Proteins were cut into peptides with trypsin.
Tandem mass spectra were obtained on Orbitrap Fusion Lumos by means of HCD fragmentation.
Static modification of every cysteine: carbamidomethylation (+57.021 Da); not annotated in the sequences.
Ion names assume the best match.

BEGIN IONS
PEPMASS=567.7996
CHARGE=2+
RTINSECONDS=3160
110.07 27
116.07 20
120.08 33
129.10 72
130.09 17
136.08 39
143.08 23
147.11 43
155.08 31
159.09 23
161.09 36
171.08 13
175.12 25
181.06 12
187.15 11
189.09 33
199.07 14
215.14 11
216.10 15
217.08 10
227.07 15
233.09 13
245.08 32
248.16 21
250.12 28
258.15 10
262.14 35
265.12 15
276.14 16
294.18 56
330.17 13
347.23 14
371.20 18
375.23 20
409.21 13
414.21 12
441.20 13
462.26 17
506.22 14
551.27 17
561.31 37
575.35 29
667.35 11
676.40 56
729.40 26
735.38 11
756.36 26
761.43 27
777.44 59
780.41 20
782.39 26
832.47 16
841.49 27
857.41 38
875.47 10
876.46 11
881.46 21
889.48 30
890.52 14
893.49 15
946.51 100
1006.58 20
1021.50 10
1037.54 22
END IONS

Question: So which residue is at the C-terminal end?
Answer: K = lysine.

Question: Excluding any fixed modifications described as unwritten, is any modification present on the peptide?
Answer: No, there is none to report.

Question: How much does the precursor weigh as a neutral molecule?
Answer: 1133.585 Da = 2 × (m/z − 1.00728).

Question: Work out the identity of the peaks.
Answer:
129.10 → y1-H2O
130.09 → y1-NH3
147.11 → y1
159.09 → immonium W
161.09 → a2
171.08 → b2-H2O
189.09 → b2
216.10 → internal TGG
262.14 → y2
375.23 → y3
561.31 → y4
761.43 → y6
832.47 → y7
889.48 → y8
946.51 → y9

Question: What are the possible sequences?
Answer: STGGASLWIDK [0.99]

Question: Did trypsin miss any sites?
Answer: Missed cleavages: none.

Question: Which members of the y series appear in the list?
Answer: y1, y2, y3, y4, y6, y7, y8 and y9.

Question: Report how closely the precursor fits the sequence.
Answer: +11.4 ppm, based on a calculated m/z of 567.7931.

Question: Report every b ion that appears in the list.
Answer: b2.